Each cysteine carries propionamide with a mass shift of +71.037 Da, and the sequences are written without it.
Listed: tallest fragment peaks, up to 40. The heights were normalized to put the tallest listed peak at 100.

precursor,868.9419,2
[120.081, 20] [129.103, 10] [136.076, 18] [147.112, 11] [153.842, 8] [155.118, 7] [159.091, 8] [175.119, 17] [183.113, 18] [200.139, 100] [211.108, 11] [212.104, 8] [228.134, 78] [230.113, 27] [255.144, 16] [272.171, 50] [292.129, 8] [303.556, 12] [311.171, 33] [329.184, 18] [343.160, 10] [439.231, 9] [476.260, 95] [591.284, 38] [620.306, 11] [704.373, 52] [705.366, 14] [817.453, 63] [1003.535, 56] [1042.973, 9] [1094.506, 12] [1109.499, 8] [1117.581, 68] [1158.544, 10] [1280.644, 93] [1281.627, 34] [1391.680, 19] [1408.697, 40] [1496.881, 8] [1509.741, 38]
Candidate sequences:
1. NLTQYNWLLDGFPR | 0.99
Modified residues: none; Formula: C81H117N21O22; Calculated monoisotopic mass: 1735.8682 Da; Intensity explained: 85%; Backbone bonds with an ion: 11 of 13; Protein's organism: Bos taurus; Neutral mass: 1735.869 Da; Order taken from the database: N1-L2, G11-F12
Fragment annotation:
- 200.139: a2
- 476.260: y4
- 1280.644: y10
- 228.134: b2
- 1117.581: y9
- 817.453: y7
- 1003.535: y8
- 704.373: y6
- 272.171: y2
- 1408.697: y11
- 1509.741: y12
- 591.284: y5
- 311.171: b3-H2O
- 230.113: int(TQ)
- 120.081: imm F
- 1391.680: y11-NH3
- 329.184: b3
- 136.076: imm Y
- 175.119: y1
- 255.144: y2-NH3
- 211.108: b2-NH3
- 620.306: b5
- 439.231: b4-H2O
- 292.129: int(QY)
- 159.091: imm W
- 212.104: int(TQ-H2O)

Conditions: This one is from Bos taurus. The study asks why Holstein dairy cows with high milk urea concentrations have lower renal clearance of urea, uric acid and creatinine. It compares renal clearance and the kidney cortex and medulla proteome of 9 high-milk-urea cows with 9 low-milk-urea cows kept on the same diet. The digesting enzyme was trypsin. The spectra were recorded on Q Exactive HF.